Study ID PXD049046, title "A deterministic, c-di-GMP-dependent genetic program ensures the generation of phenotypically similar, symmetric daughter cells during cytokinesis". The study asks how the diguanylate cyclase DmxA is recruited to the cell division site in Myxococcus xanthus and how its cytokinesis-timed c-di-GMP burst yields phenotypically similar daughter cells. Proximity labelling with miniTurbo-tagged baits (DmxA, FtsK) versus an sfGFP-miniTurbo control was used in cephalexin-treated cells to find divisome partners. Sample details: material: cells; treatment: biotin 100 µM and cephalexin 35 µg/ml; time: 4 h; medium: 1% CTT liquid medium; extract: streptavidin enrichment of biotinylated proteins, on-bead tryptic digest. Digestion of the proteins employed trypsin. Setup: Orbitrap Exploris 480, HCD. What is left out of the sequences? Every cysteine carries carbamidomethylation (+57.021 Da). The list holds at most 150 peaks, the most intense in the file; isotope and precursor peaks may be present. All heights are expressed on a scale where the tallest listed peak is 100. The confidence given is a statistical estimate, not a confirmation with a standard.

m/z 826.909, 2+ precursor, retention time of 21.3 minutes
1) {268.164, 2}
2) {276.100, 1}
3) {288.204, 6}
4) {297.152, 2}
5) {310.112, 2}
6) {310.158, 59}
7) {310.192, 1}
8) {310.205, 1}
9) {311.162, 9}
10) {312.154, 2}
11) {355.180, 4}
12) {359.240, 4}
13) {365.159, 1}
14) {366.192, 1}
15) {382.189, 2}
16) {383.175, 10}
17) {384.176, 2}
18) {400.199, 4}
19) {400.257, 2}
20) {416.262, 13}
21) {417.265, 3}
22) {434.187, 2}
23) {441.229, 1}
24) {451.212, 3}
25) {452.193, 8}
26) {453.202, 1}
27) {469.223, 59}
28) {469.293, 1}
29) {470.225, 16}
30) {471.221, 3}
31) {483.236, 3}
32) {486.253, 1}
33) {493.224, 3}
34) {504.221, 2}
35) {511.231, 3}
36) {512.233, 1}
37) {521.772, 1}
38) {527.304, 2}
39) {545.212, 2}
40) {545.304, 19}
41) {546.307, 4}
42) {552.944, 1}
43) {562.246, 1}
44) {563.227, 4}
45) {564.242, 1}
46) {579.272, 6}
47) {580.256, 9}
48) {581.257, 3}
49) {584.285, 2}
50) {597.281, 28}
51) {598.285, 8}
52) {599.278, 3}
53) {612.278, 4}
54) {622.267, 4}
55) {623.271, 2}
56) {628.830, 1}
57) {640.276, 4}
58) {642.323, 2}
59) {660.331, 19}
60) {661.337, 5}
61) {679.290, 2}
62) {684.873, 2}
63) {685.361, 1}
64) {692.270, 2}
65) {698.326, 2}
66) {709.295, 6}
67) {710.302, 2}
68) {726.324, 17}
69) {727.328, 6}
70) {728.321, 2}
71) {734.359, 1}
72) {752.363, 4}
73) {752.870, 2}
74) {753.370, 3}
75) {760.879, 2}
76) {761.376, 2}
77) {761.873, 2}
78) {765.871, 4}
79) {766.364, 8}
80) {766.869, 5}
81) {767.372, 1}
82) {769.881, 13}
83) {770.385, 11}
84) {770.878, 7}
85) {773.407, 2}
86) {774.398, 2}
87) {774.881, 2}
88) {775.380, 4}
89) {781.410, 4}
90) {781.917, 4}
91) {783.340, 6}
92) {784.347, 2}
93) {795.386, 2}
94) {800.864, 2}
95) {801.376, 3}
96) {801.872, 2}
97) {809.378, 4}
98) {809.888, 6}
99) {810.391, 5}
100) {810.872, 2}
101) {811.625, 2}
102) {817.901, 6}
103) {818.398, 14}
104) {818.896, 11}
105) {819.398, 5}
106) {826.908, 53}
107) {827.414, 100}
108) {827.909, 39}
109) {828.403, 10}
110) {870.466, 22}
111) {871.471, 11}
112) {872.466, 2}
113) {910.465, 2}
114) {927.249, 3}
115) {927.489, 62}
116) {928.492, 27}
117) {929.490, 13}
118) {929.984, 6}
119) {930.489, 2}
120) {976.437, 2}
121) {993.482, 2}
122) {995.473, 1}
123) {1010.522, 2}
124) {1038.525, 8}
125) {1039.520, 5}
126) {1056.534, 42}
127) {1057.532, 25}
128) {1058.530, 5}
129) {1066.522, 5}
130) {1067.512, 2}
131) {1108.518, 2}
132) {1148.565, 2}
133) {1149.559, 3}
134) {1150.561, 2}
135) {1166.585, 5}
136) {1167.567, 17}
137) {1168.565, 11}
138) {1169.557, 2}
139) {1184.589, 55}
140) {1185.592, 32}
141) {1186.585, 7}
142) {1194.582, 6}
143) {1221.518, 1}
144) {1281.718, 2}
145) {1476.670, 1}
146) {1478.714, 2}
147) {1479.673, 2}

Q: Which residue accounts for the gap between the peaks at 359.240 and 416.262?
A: The gap comes to 57.022. The residue that fits is glycine (G), residue mass 57.021.

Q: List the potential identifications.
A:
- NK(bio)QEGPLDEGALR, probability 90%

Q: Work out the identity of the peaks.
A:
288.204  y2
359.240  y3
416.262  y4
545.304  y5
660.331  y6
870.466  y8
927.489  y9
1056.534  y10
1184.589  y11
769.881  y12^2+
469.223  b2
597.281  b3
726.324  b4
783.340  b5
993.482  b7
1108.518  b8
642.323  y6-H2O
910.465  y9-NH3
1038.525  y10-H2O
1166.585  y11-H2O
1167.567  y11-NH3
584.285  y11-NH3^2+
760.879  y12-H2O^2+
451.212  b2-H2O
452.193  b2-NH3
579.272  b3-H2O
580.256  b3-NH3
709.295  b4-NH3
441.229  a2
698.326  a4
817.901  parent-H2O^2+
818.398  parent-NH3^2+
826.908  parent^2+
268.164  GPL internal
483.236  K(bio)Q internal
512.233  PLDEG internal
612.278  K(bio)QE internal
417.265  y4 M+1
470.225  b2 M+1
546.307  y5 M+1
581.257  b3-NH3 M+1
598.285  b3 M+1
661.337  y6 M+1
710.302  b4-NH3 M+1
727.328  b4 M+1
761.376  y12-H2O^2+ M+1
761.873  y12-H2O^2+ M+2
770.385  y12^2+ M+1
784.347  b5 M+1
818.896  parent-NH3^2+ M+1
819.398  parent-NH3^2+ M+2
827.414  parent^2+ M+1
827.909  parent^2+ M+2
828.403  parent^2+ M+3
871.471  y8 M+1
928.492  y9 M+1
929.490  y9 M+2
930.489  y9 M+3
1039.520  y10-H2O M+1
1057.532  y10 M+1
1058.530  y10 M+2
1168.565  y11-NH3 M+1
1185.592  y11 M+1